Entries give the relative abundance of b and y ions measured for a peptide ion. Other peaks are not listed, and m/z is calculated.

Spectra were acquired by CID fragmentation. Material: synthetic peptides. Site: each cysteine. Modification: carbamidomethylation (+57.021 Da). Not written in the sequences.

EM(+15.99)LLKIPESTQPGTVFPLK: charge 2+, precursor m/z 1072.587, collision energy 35
357.250 20 y3+
390.169 21 b3+
503.253 40 b4+
504.318 45 y4+
529.284 1 b9++
544.311 1 y10++
587.827 2 y11++
603.386 7 y5+
631.348 18 b5+
643.837 2 b11++
652.348 8 y12++
692.363 1 b12++
700.875 7 y13++
704.434 5 y6+
744.432 228 b6+
757.417 11 y14++
761.456 6 y7+
771.398 3 b14++
820.932 2 b15++
821.464 36 y15++
841.485 8 b7+
858.508 122 y8+
878.006 21 y16++
894.466 3 b16++
934.548 26 y17++
942.992 10 b17++
970.528 21 b8+
986.567 16 y9+
999.534 17 b18++
1057.560 13 b9+
1087.615 23 y10+
1158.608 7 b10+
1174.647 45 y11+
1286.666 48 b11+
1303.689 16 y12+
1383.719 21 b12+
1400.742 999 y13+
1440.740 3 b13+
1513.826 167 y14+
1541.788 6 b14+
1640.856 32 b15+
1641.921 61 y15+
1755.005 5 y16+
1787.925 36 b16+
1884.978 2 b17+
1998.062 2 b18+

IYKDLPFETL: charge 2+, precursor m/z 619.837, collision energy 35
233.150 155 y2+
277.155 71 b2+
317.184 7 b5++
362.192 28 y3+
405.250 58 b3+
439.245 34 b7++
481.763 53 y8++
509.261 55 y4+
520.277 112 b4+
554.290 999 b9++
563.295 288 y9++
606.313 529 y5+
633.361 421 b5+
719.397 49 y6+
730.413 64 b6+
834.424 28 y7+
877.482 72 b7+
962.519 224 y8+
1006.524 263 b8+
1107.572 47 b9+
1125.583 43 y9+

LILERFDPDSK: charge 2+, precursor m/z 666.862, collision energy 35
227.175 6 b2+
234.145 138 y2+
313.205 14 b5++
340.259 4 b3+
349.172 8 y3+
444.253 3 b7++
446.225 514 y4+
469.302 5 b4+
497.235 7 y8++
550.293 8 b9++
553.777 46 y9++
561.251 12 y5+
593.809 10 b10++
610.320 28 y10++
625.403 18 b5+
708.320 10 y6+
772.472 13 b6+
864.421 27 y7+
887.499 999 b7+
984.551 7 b8+
993.464 9 y8+
1099.578 281 b9+
1106.548 38 y9+
1186.610 26 b10+

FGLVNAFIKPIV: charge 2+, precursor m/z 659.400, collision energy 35
205.097 19 b2+
231.170 18 y2+
318.181 174 b3+
328.223 488 y3+
394.257 1 y7++
417.250 146 b4+
451.279 1 y8++
456.318 999 y4+
495.792 13 b9++
531.293 106 b5+
544.319 92 b10++
557.355 83 y10++
569.402 351 y5+
600.861 234 b11++
602.330 239 b6+
716.471 463 y6+
749.398 185 b7+
787.508 247 y7+
862.482 854 b8+
901.551 670 y8+
990.577 658 b9+
1000.619 178 y9+
1087.630 36 b10+
1113.703 23 y10+
1170.724 8 y11+
1200.714 26 b11+

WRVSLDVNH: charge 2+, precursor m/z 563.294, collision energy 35
265.148 1 b4++
270.120 135 y2+
299.153 1 y5++
343.188 71 b2+
369.188 249 y3+
379.203 13 b6++
392.203 3 y7++
428.737 13 b7++
442.256 29 b3+
470.254 17 y8++
484.215 69 y4+
529.288 31 b4+
597.299 21 y5+
642.372 91 b5+
684.331 35 y6+
757.399 999 b6+
783.400 78 y7+
856.468 369 b7+
939.501 1 y8+
970.510 891 b8+

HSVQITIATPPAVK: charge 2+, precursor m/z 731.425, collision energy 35
225.098 148 b2+
246.181 22 y2+
317.218 17 y3+
324.167 78 b3+
342.208 3 y7++
390.224 6 b7++
414.271 90 y4+
425.743 8 b8++
449.274 6 y9++
452.225 168 b4+
476.267 12 b9++
511.324 999 y5+
524.793 13 b10++
565.309 358 b5+
569.845 9 y11++
573.319 17 b11++
608.838 29 b12++
612.372 453 y6+
619.379 10 y12++
658.372 22 b13++
666.357 150 b6+
683.409 489 y7+
779.441 233 b7+
796.493 309 y8+
850.478 348 b8+
897.540 935 y9+
951.526 767 b9+
1010.624 401 y10+
1048.579 22 b10+
1138.683 511 y11+
1145.631 11 b11+
1216.668 72 b12+
1237.751 640 y12+
1315.737 110 b13+
1324.783 263 y13+

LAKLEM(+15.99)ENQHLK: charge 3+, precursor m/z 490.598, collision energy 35
147.113 41 y1+
157.115 96 b3++
185.128 101 b2+
199.132 8 y3++
260.197 114 y2+
263.161 7 y4++
278.179 4 b5++
313.223 23 b3+
320.182 130 y5++
351.696 32 b6++
384.704 24 y6++
397.256 105 y3+
416.218 37 b7++
426.307 107 b4+
458.221 156 y7++
473.239 113 b8++
522.743 92 y8++
525.314 90 y4+
537.268 33 b9++
555.350 83 b5+
579.285 321 y9++
605.798 234 b10++
639.357 156 y5+
643.332 999 y10++
662.340 244 b11++
678.851 885 y11++
702.385 35 b6+
768.400 74 y6+
831.428 41 b7+
915.435 24 y7+
945.471 16 b8+
1044.478 9 y8+
1073.530 21 b9+
1157.562 6 y9+
1210.589 4 b10+

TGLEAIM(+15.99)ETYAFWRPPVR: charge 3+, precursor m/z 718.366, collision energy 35
234.650 1 y4++
272.160 47 b3+
274.187 2 y2+
312.701 7 y5++
371.240 10 y3+
401.203 85 b4+
405.740 37 y6++
468.293 52 y4+
472.240 114 b5+
479.275 69 y7++
514.793 42 y8++
585.324 131 b6+
596.325 116 y9++
624.394 12 y5+
646.849 156 y10++
711.370 202 y11++
732.360 17 b7+
784.888 999 y12++
810.473 41 y6+
843.403 51 b14++
861.402 17 b8+
940.456 17 b16++
957.542 15 y7+
962.450 25 b9+
998.011 144 y16++
1028.579 6 y8+
1125.513 8 b10+
1191.642 3 y9+
1196.550 7 b11+
1343.619 5 b12+
1529.698 2 b13+

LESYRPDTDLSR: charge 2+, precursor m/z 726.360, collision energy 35
243.134 26 b2+
262.151 16 y2+
330.166 15 b3+
375.235 655 y3+
402.198 10 y7++
431.209 1 b7++
480.249 19 y8++
490.262 27 y4+
493.229 3 b4+
539.246 13 b9++
561.781 31 y9++
591.310 726 y5+
595.788 12 b10++
605.297 838 y10++
649.330 202 b5+
669.818 15 y11++
706.337 25 y6+
746.383 7 b6+
803.389 432 y7+
861.410 807 b7+
959.490 4 y8+
962.458 21 b8+
1077.485 999 b9+
1122.554 3 y9+
1190.569 76 b10+
1209.586 5 y10+
1277.601 83 b11+

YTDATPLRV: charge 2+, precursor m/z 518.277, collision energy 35
242.666 3 y4++
265.118 330 b2+
274.187 49 y2+
293.190 5 y5++
328.708 1 y6++
380.145 136 b3+
386.222 2 y7++
387.271 16 y3+
436.745 20 y8++
451.182 340 b4+
459.738 221 b8++
484.324 999 y4+
552.230 305 b5+
585.372 514 y5+
649.283 3 b6+
656.409 207 y6+
762.367 17 b7+
771.436 897 y7+
872.484 63 y8+
918.468 12 b8+

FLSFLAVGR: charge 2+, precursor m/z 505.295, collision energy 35
175.119 21 y1+
232.140 77 y2+
258.169 4 y5++
261.160 274 b2+
331.209 109 y3+
348.192 127 b3+
375.219 26 y7++
402.246 373 y4+
431.761 53 y8++
495.260 237 b4+
515.330 665 y5+
608.344 208 b5+
662.398 191 y6+
679.381 69 b6+
749.430 999 y7+
778.450 57 b7+
835.471 19 b8+
862.515 22 y8+

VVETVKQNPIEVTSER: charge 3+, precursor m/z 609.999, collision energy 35
175.119 7 y1+
196.100 2 y3++
199.144 78 b2+
296.158 3 y5++
304.162 48 y2+
328.187 45 b3+
391.194 153 y3+
392.732 11 b7++
417.222 25 y7++
429.234 81 b4+
449.753 83 b8++
465.748 197 y8++
492.241 290 y4+
498.280 346 b9++
522.770 56 y9++
528.303 223 b5+
554.822 413 b10++
586.799 93 y10++
591.310 624 y5+
619.343 97 b11++
650.846 210 y11++
656.398 27 b6+
668.877 137 b12++
700.381 81 y12++
719.401 122 b13++
720.352 999 y6+
750.904 249 y13++
762.917 30 b14++
784.456 94 b7+
815.426 922 y14++
827.438 19 b15++
833.436 51 y7+
864.960 66 y15++
898.499 191 b8+
930.489 38 y8+
995.552 7 b9+
1044.532 20 y9+
1108.636 20 b10+
1237.679 3 b11+